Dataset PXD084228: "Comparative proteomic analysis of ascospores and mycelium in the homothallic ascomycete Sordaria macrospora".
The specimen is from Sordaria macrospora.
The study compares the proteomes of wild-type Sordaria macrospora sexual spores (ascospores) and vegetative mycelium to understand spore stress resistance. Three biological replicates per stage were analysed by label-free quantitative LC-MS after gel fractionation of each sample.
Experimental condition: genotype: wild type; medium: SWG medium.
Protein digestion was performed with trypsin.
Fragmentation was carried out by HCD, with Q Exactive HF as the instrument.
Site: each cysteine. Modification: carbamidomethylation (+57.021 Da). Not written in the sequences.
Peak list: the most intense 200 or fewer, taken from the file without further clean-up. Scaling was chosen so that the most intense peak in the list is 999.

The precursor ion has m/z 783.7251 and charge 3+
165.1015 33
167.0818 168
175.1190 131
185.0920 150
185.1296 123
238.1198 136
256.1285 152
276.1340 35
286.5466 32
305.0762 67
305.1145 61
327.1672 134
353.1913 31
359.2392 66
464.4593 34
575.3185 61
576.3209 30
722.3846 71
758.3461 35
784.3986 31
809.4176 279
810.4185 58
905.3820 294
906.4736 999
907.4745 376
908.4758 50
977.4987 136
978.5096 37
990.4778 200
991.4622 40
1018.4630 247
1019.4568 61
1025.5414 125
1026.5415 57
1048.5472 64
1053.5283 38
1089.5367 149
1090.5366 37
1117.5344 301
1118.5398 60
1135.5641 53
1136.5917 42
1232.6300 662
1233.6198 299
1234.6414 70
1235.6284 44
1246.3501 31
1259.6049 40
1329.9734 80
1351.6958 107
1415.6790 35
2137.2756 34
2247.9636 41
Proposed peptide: LAFQEFM[+15.9949]IVPSAAPSFSEALR with a sodium ion in place of a proton (+21.982 Da) (unlocalised)
Reliability: strong, 90%
Source protein: Enolase (SMACR_00379, A0A8S8ZQ61)
Neutral mass: 2348.153 Da
Labelled peaks: 167.0818 (internal PS-H2O), 175.1190 (y(1)+), 185.0920 (internal PS), 185.1296 (b(2)+), 238.1198 (internal PSA-H2O), 256.1285 (internal PSA), 276.1340 (internal FQ), 327.1672 (internal PSAA), 359.2392 (y(3)+), 575.3185 (y(5)+), 576.3209 (y(5)+ 13C), 722.3846 (y(6)+), 758.3461 (b(6)+), 809.4176 (y(7)+), 810.4185 (y(7)+ 13C), 905.3820 (b(7)+), 906.4736 (y(8)+), 907.4745 (y(8)+ 13C), 908.4758 (y(8)+ 13C2), 977.4987 (y(9)+), 978.5096 (y(9)+ 13C), 990.4778 (a(8)+), 1018.4630 (b(8)+), 1048.5472 (y(10)+), 1089.5367 (a(9)+), 1090.5366 (a(9)+ 13C), 1117.5344 (b(9)+), 1118.5398 (b(9)+ 13C), 1135.5641 (y(11)+), 1232.6300 (y(12)+)